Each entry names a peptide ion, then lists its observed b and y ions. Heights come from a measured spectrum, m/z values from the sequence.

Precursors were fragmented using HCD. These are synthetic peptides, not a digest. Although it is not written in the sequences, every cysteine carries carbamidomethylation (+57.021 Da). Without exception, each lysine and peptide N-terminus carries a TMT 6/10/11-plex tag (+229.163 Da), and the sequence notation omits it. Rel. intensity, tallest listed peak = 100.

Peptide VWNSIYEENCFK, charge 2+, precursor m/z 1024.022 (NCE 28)
329.239 100 b1
376.276 45 y1
515.318 36 b2
523.344 20 y2
629.361 32 b3
683.375 15 y3
716.393 27 b4
797.418 34 y4
829.477 44 b5
859.906 7 y11^2+
926.460 28 y5
992.540 27 b6
1055.503 18 y6
1121.583 16 b7
1218.566 37 y7
1250.625 13 b8
1331.650 7 y8
1364.668 5 b9
1418.682 12 y9
1524.699 3 b10
1532.725 8 y10
1718.805 13 y11

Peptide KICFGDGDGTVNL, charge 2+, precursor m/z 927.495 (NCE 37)
132.102 2 y1
246.145 9 y2
587.428 27 b1
590.333 100 b6^2+
618.844 10 b7^2+
676.358 63 b8^2+
700.512 10 b2
704.868 30 b9^2+
755.392 22 b10^2+
804.926 5 b11^2+
860.543 5 b3
861.948 6 b12^2+
1007.611 5 b4
1064.633 5 b5
1179.660 11 b6
1236.681 2 b7
1351.708 4 b8
1408.729 3 b9
1509.777 2 b10

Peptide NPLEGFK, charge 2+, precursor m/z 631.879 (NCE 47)
344.213 100 b1
376.276 35 y1
441.266 20 b2
523.344 8 y2
554.350 9 b3
580.366 22 y3
683.393 5 b4
709.408 11 y4
740.414 3 b5
822.492 4 y5
919.545 7 y6

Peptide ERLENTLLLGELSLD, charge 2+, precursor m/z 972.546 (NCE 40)
247.129 18 y2
359.213 6 b1
515.314 7 b2
543.311 87 b7^2+
599.853 100 b8^2+
656.395 34 b9^2+
684.906 36 b10^2+
749.427 36 b11^2+
757.441 10 b4
871.484 4 b5
972.531 17 b6
1085.615 29 b7
1198.699 25 b8
1311.783 5 b9
1368.805 6 b10
1497.847 9 b11

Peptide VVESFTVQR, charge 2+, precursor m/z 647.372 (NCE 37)
175.119 64 y1
303.178 11 y2
329.239 56 b1
402.246 8 y3
428.307 24 b2
503.294 7 y4
557.350 40 b3
644.382 49 b4
650.362 12 y5
737.394 53 y6
791.450 54 b5
866.437 40 y7
892.498 77 b6
965.505 100 y8
991.566 21 b7
1119.625 29 b8

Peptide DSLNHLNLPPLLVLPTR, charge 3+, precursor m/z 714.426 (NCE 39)
175.119 13 y1
345.197 5 b1
373.219 11 y3
398.711 100 b5^2+
432.229 8 b2
454.800 6 y8^2+
455.253 31 b6^2+
486.303 6 y4
503.326 27 y9^2+
512.275 90 b7^2+
545.313 11 b3
568.817 16 b8^2+
585.372 16 y5
617.343 5 b9^2+
659.356 98 b4
698.456 16 y6
796.415 20 b5
811.540 10 y7
908.593 47 y8
1005.646 100 y9
1023.542 11 b7
1118.730 10 y10
1136.626 7 b8
1232.772 24 y11
1345.857 3 y12

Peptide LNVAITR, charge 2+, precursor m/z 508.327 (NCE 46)
175.119 98 y1
276.167 16 y2
343.254 37 b1
389.251 7 y3
457.297 100 b2
460.288 11 y4
556.366 87 b3
559.356 6 y5
627.403 60 b4
673.399 12 y6
740.487 5 b5

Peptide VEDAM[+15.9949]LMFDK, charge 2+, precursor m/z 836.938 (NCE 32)
329.239 28 b1
376.276 100 y1
458.281 25 b2
491.303 17 y2
573.308 86 b3
638.371 24 y3
644.345 19 b4
769.412 24 y4
791.381 11 b5
882.496 14 y5
904.465 10 b6
1035.505 9 b7
1100.568 13 y7
1215.595 7 y8
1297.601 15 b9
1344.638 9 y9

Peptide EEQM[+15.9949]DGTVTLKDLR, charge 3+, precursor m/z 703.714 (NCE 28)
175.119 10 y1
288.203 100 y2
616.382 29 y9^2+
878.376 5 b5
911.469 33 b12^2+

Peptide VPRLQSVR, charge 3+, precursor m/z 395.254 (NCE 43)
175.119 86 y1
274.187 8 y2
291.700 18 b3^2+
329.239 100 b1
348.242 5 b4^2+
361.219 27 y3
412.271 11 b5^2+
428.262 32 y7^2+
455.787 9 b6^2+
489.278 23 y4
602.362 25 y5

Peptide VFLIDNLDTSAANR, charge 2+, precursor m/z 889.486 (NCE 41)
175.119 36 y1
289.162 7 y2
329.239 82 b1
360.199 6 y3
431.236 8 y4
476.307 81 b2
518.268 10 y5
589.391 60 b3
619.316 100 y6
702.475 24 b4
734.343 10 y7
817.502 34 b5
847.427 6 y8
931.545 23 b6
961.470 51 y9
1044.629 4 b7
1076.497 14 y10
1159.656 9 b8
1189.581 14 y11
1302.665 9 y12
1449.733 18 y13

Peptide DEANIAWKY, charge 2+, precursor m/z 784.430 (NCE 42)
345.197 32 b1
474.240 38 b2
539.339 25 y2
545.277 27 b3
659.320 100 b4
693.893 3 b8^2+
725.418 20 y3
772.404 39 b5
796.456 16 y4
843.441 36 b6
909.540 4 y5
1023.582 3 y6
1029.520 6 b7
1094.620 2 y7
1223.662 2 y8